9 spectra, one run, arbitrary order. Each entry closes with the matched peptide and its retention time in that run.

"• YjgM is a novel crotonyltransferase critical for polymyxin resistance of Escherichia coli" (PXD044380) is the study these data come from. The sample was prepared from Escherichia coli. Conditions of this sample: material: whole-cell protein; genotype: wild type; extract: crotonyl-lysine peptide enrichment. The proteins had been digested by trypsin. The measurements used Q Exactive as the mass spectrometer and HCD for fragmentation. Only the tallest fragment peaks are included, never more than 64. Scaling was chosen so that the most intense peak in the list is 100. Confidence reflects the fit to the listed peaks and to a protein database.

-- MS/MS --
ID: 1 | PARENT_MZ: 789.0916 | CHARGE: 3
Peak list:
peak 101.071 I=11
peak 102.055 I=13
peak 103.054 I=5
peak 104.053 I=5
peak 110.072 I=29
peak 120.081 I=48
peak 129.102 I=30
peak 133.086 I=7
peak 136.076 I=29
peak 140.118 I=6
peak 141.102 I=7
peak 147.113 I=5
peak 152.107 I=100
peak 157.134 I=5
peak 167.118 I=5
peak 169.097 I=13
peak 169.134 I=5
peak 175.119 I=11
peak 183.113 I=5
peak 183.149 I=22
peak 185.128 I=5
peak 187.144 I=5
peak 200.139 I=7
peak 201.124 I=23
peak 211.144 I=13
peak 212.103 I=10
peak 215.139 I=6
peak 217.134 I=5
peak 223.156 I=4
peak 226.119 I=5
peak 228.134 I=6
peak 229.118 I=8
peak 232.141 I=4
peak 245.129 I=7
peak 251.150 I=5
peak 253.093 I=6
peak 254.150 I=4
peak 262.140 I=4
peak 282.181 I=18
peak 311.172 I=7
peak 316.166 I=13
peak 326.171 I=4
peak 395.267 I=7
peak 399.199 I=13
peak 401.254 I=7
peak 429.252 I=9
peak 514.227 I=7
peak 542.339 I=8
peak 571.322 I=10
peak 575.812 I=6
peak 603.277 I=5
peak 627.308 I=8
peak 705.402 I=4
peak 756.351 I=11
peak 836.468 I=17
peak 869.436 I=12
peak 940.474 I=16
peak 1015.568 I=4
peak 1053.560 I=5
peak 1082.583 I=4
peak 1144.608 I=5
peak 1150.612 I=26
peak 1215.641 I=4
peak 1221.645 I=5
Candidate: FPAIIYGGK[Crotonyl]EAPLAIELDHDK (probable)
Peak identities:
mz,ion
120.081,immonium F
129.102,y1-H2O+
110.072,immonium H
136.076,immonium Y
1150.612,y10+
282.181,internal PAI
940.474,y8+
399.199,y3+
316.166,b3+
102.055,immonium E
869.436,y7+
756.351,y6+
429.252,b4+
627.308,y5+
542.339,b5+
245.129,b2+
401.254,a4+
311.172,internal GGK[Crotonyl]
514.227,y4+
395.267,internal PAII
575.812,y10++
217.134,a2+
1221.645,y11+
1144.608,b10+
1053.560,y9+
147.113,y1+
705.402,b6+
1015.568,b9+
262.140,y2+
1215.641,b11+
Retention time: 47.0 min

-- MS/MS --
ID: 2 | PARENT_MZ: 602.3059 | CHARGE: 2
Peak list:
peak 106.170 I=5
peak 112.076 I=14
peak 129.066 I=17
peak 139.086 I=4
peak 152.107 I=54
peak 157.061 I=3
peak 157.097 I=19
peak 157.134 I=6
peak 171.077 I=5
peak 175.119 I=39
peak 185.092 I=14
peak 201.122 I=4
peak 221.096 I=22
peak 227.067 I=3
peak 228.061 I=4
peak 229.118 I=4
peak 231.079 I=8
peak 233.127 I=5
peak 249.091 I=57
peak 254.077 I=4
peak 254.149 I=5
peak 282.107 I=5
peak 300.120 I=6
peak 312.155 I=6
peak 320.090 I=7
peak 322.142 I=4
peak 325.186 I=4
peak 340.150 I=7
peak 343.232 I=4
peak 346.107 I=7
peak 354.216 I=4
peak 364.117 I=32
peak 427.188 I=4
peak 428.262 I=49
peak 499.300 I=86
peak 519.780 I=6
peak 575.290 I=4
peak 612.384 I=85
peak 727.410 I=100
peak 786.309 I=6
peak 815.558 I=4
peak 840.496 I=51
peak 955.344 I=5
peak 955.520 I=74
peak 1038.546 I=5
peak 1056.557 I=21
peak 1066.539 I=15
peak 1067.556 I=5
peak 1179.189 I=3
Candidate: M[Oxidation]TDLDLAGK[Crotonyl]R (secure)
Peak identities:
mz,ion
727.410,y6+
499.300,y4+
612.384,y5+
955.520,y8+
249.091,b2+
840.496,y7+
428.262,y3+
175.119,y1+
364.117,b3+
221.096,a2+
129.066,internal AG
185.092,b2-CH4SO+
231.079,b2-H2O+
346.107,b3-H2O+
300.120,b3-CH4SO+
519.780,y9-H2O++
254.149,internal GK[Crotonyl]
201.122,internal DL-CO
325.186,internal AGK[Crotonyl]
229.118,internal DL
354.216,y2-NH3+
Retention time: 16.9 min

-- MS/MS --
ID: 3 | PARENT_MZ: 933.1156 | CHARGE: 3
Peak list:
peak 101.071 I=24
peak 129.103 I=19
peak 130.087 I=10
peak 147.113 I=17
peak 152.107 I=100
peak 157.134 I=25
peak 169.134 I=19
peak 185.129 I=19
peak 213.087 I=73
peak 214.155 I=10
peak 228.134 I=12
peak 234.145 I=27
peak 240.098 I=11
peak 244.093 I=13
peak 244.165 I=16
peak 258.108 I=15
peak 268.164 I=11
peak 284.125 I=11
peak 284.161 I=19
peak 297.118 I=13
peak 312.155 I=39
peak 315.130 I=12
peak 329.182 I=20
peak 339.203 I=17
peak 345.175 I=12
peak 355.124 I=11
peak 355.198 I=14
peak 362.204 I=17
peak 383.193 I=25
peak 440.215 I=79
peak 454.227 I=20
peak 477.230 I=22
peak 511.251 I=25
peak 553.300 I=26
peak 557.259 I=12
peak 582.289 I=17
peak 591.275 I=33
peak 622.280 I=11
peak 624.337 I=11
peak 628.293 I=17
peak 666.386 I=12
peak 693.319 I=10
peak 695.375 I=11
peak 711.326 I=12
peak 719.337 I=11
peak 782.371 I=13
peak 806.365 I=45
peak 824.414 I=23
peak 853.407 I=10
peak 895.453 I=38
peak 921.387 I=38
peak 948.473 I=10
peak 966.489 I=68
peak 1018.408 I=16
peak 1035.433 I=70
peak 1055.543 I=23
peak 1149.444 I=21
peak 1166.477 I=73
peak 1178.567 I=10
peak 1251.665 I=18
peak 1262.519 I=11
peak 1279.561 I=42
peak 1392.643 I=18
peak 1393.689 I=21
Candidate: AIEQDAK[Crotonyl]AAPDVQLLMNDSQNDQSK (secure)
Peak identities:
mz,ion
440.215,internal PDVQ
1166.477,y10+
213.087,internal PD
1035.433,y9+
966.489,b9+
806.365,y7+
1279.561,y11+
312.155,internal PDV
921.387,y8+
895.453,b8+
591.275,y5+
234.145,y2+
553.300,internal PDVQL
511.251,internal QDAK[Crotonyl]
157.134,a2+
383.193,internal DAK[Crotonyl]
101.071,immonium Q
824.414,b7+
477.230,y4+
1149.444,y10-NH3+
454.227,internal DAK[Crotonyl]A
185.129,b2+
129.103,y1-H2O+
1392.643,y12+
362.204,y3+
147.113,y1+
628.293,b6+
339.203,internal AK[Crotonyl]A
1018.408,y9-NH3+
258.108,internal EQ
244.093,internal QD
557.259,b5+
666.386,internal PDVQLL
315.130,internal QDA
228.134,internal VQ
345.175,y3-NH3+
240.098,internal EQ-H2O
719.337,y6+
284.125,internal APD
268.164,internal AK[Crotonyl]
1178.567,b11+
948.473,b9-H2O+
130.087,y1-NH3+
Retention time: 36.5 min

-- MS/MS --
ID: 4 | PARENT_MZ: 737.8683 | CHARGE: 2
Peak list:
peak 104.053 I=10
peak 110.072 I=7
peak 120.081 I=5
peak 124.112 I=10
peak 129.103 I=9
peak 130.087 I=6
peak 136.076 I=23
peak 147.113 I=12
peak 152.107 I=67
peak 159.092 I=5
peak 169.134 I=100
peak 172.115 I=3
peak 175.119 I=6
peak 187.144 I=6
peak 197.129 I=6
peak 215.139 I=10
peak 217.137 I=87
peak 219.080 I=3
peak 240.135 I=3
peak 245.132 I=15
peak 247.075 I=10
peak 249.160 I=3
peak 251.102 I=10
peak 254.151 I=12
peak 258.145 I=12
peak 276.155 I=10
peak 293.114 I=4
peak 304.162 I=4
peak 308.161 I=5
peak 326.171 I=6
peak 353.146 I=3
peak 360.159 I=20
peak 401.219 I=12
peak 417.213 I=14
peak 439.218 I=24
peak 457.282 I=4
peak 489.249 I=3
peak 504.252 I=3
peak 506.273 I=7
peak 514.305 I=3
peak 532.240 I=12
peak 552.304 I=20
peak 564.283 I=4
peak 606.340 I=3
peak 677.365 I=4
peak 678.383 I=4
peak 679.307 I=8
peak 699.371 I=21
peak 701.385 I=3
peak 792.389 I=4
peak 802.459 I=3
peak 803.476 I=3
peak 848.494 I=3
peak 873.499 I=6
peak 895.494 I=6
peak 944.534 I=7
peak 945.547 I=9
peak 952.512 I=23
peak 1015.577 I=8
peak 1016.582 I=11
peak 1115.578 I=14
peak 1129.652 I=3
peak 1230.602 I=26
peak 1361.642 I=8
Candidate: IMDYGK[Crotonyl]FLYEK (secure)
Peak identities:
mz,ion
217.137,a2+
1230.602,y9+
439.218,y3+
136.076,immonium Y
952.512,y7+
699.371,y5+
360.159,b3+
552.304,y4+
245.132,b2+
1115.578,y8+
417.213,internal YGK[Crotonyl]
401.219,internal GK[Crotonyl]F
147.113,y1+
258.145,y2-H2O+
532.240,internal DYGK[Crotonyl]
254.151,internal GK[Crotonyl]
104.053,immonium M
247.075,internal MD
276.155,y2+
129.103,y1-H2O+
1361.642,y10+
130.087,y1-NH3+
895.494,y6+
120.081,immonium F
293.114,internal YE
457.282,internal K[Crotonyl]FL
564.283,internal YGK[Crotonyl]F
514.305,internal GK[Crotonyl]FL
219.080,internal MD-CO
Retention time: 36.6 min

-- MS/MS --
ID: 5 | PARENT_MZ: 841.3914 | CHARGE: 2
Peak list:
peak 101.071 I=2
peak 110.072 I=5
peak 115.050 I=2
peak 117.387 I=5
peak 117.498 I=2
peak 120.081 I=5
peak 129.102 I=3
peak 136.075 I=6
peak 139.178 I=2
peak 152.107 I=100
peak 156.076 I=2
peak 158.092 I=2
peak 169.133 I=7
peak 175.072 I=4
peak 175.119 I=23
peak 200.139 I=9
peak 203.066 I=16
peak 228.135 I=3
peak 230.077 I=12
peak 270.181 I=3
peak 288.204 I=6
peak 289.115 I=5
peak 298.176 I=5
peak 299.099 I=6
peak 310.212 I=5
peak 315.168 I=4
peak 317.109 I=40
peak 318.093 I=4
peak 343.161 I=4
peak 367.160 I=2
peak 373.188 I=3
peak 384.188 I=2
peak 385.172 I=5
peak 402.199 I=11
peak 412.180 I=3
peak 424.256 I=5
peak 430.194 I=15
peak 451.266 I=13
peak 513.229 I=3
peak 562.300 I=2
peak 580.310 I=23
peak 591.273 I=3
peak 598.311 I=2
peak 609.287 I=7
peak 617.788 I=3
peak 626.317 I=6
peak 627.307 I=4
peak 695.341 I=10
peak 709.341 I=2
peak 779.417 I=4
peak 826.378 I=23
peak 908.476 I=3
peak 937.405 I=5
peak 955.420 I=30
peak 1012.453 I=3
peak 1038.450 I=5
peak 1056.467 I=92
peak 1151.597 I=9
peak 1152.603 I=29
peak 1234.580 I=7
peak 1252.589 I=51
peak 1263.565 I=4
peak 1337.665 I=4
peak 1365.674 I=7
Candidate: SDNLK[Crotonyl]TEMDEYIR (secure)
Peak identities:
mz,ion
1056.467,y8+
1252.589,y9+
317.109,b3+
955.420,y7+
580.310,y4+
175.119,y1+
826.378,y6+
203.066,b2+
430.194,b4+
451.266,y3+
230.077,internal DN
402.199,a4+
695.341,y5+
200.139,internal NL-CO
609.287,b5-NH3+
1234.580,y9-H2O+
1365.674,y10+
626.317,b5+
288.204,y2+
136.075,immonium Y
299.099,b3-H2O+
289.115,a3+
310.212,internal LK[Crotonyl]
1038.450,y8-H2O+
424.256,internal NLK[Crotonyl]
298.176,internal K[Crotonyl]T
937.405,y7-H2O+
175.072,a2+
343.161,internal DNL
228.135,internal NL
617.788,y9-H2O++
270.181,internal K[Crotonyl]T-CO
412.180,b4-H2O+
158.092,y1-NH3+
562.300,y4-H2O+
Retention time: 39.0 min

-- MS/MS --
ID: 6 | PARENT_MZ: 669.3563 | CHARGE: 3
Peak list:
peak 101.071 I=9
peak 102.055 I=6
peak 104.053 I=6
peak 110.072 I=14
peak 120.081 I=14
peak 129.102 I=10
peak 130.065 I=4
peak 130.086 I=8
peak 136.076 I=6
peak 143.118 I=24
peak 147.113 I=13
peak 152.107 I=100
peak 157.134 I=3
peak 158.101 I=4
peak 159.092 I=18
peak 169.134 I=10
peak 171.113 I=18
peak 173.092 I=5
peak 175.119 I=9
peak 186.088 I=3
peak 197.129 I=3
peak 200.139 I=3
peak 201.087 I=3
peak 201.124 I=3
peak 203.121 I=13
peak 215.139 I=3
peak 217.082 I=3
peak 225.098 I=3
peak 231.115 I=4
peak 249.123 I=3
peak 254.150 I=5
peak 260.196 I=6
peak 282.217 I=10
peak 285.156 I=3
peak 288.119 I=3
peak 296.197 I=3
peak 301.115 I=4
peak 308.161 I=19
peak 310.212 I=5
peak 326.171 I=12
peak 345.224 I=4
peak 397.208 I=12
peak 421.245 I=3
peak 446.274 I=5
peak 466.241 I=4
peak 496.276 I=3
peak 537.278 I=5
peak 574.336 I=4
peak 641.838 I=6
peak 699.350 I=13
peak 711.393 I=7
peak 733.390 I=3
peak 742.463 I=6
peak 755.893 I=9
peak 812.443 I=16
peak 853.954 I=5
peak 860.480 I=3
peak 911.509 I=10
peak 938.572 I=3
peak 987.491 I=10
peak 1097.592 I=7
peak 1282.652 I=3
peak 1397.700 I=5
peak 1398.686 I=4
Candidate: VAEK[Crotonyl]IDGQWVTHQWLK (secure)
Peak identities:
mz,ion
143.118,a2+
159.092,immonium W
171.113,b2+
812.443,y6+
110.072,immonium H
147.113,y1+
699.350,y11++
397.208,internal AEK[Crotonyl]
129.102,y1-H2O+
911.509,y7+
101.071,immonium Q
755.893,y12++
130.086,y1-NH3+
711.393,y5+
1097.592,y8+
102.055,immonium E
260.196,y2+
641.838,y10++
446.274,y3+
1397.700,y11+
853.954,y13++
301.115,internal DGQ
466.241,internal VTHQ
574.336,y4+
496.276,b4+
1282.652,y10+
Retention time: 35.5 min

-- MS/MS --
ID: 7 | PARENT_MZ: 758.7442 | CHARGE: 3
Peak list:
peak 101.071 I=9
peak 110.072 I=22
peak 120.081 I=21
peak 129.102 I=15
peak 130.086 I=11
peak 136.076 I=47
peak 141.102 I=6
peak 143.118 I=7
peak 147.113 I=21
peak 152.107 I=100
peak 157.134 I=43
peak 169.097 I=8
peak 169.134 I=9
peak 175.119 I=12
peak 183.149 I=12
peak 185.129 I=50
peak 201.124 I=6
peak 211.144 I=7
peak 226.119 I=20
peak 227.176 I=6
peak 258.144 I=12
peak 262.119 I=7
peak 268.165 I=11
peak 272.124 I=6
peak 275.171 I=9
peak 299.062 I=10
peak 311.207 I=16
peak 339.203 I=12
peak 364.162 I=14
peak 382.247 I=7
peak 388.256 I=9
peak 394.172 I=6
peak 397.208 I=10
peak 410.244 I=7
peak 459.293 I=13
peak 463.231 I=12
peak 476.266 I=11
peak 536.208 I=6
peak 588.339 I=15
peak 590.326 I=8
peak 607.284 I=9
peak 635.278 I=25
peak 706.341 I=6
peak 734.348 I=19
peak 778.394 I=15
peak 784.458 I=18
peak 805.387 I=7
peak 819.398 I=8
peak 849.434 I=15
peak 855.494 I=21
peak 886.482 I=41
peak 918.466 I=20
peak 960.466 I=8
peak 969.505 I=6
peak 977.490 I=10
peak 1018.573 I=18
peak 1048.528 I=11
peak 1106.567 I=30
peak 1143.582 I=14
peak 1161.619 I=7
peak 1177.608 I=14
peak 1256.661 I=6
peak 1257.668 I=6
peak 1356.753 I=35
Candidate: LAVGDPEHVPAGIYAK[Crotonyl]EALQK (secure)
Peak identities:
mz,ion
185.129,b2+
136.076,immonium Y
157.134,a2+
1356.753,y12+
110.072,immonium H
147.113,y1+
855.494,y7+
918.466,b9+
226.119,internal PAG
784.458,y6+
588.339,y5+
129.102,y1-H2O+
364.162,internal PEH
1143.582,b12+
459.293,y4+
258.144,y2-NH3+
463.231,internal PEHV
339.203,internal PAGI
130.086,y1-NH3+
268.165,internal VPA
397.208,internal AK[Crotonyl]E
101.071,immonium Q
275.171,y2+
388.256,y3+
819.398,b8+
272.124,internal VGD
1257.668,b13+ isotope
1256.661,b13+
Retention time: 34.5 min

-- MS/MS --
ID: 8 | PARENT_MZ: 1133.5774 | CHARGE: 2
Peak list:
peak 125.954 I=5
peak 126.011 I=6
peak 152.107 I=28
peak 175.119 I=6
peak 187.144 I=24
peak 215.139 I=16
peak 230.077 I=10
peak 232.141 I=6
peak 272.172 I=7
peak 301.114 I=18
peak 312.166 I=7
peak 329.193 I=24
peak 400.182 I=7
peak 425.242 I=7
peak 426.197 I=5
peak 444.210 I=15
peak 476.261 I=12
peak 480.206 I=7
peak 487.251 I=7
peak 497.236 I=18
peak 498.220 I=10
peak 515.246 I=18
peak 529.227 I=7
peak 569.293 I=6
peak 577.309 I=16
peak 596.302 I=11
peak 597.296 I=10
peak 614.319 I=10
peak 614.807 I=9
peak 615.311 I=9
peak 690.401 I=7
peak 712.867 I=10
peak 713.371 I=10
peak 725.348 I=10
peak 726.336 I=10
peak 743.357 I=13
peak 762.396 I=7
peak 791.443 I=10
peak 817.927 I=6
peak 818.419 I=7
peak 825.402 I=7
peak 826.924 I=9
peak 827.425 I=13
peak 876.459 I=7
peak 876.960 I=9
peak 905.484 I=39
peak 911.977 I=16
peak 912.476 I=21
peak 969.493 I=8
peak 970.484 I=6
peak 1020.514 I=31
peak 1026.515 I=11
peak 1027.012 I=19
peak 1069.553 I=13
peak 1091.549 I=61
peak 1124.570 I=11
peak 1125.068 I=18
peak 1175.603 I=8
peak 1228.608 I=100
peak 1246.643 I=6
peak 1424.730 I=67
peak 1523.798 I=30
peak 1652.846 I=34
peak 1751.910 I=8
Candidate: TLNDAVEVK[Crotonyl]HADNTLTFGPR (secure)
Peak identities:
mz,ion
1228.608,y11+
1424.730,y12+
1091.549,y10+
905.484,y8+
1652.846,y14+
1020.514,y9+
1523.798,y13+
329.193,y3+
187.144,a2+
912.476,y16++ isotope
1027.012,y18++ isotope
301.114,internal NDA
497.236,b5-H2O+
1125.068,precursor-NH3++
515.246,b5+
577.309,y5+
911.977,y16++
215.139,b2+
444.210,b4+
827.425,y14++ isotope
743.357,b7+
476.261,y4+
596.302,b6-H2O+
1124.570,precursor-H2O++
1026.515,y18++
614.319,b6+
230.077,internal ND
725.348,b7-H2O+
713.371,y12++ isotope
712.867,y12++
791.443,y7+
498.220,b5-NH3+
726.336,b7-NH3+
615.311,b11-NH3++
614.807,y11++
826.924,y14++
876.960,y15++ isotope
1751.910,y15+
1175.603,b10+
969.493,b17++
272.172,y2+
690.401,y6+
400.182,internal NDAV
876.459,y15++
825.402,b8-NH3+
312.166,y3-NH3+
818.419,y14-NH3++
487.251,a5+
762.396,y13++
425.242,internal EVK[Crotonyl]
1246.643,b11+
175.119,y1+
426.197,b4-H2O+
Retention time: 30.6 min

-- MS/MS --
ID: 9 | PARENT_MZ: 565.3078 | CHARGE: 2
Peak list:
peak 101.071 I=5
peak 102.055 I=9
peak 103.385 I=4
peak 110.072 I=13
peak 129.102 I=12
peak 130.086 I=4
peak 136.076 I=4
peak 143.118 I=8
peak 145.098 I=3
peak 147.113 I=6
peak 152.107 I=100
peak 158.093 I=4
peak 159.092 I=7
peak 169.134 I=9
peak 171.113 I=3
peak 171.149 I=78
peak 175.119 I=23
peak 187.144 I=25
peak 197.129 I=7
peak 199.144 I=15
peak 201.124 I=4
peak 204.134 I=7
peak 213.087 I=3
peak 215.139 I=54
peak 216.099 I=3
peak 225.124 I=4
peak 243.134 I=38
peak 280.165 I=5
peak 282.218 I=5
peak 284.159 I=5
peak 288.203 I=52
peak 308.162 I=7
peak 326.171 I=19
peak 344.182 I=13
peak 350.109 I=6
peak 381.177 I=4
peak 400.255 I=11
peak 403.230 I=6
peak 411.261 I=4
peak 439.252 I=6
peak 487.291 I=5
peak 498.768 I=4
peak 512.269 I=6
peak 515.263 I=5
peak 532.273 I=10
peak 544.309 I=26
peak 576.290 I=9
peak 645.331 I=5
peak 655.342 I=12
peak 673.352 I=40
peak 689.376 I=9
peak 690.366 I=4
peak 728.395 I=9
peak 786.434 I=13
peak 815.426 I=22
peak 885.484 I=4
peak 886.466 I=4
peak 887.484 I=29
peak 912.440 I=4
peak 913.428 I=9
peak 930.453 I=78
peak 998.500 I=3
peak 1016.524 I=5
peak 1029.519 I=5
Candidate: LETIEGSK[Crotonyl]GK (secure)
Peak identities:
mz,ion
215.139,a2+
673.352,y6+
243.134,b2+
887.484,y8+
544.309,y5+
326.171,b3-H2O+
344.182,b3+
786.434,y7+
655.342,y6-H2O+
129.102,y1-H2O+
400.255,y3+
102.055,immonium E
204.134,y2+
147.113,y1+
439.252,b4-H2O+
487.291,y4+
1016.524,y9+
130.086,y1-NH3+
225.124,b2-H2O+
Retention time: 9.2 min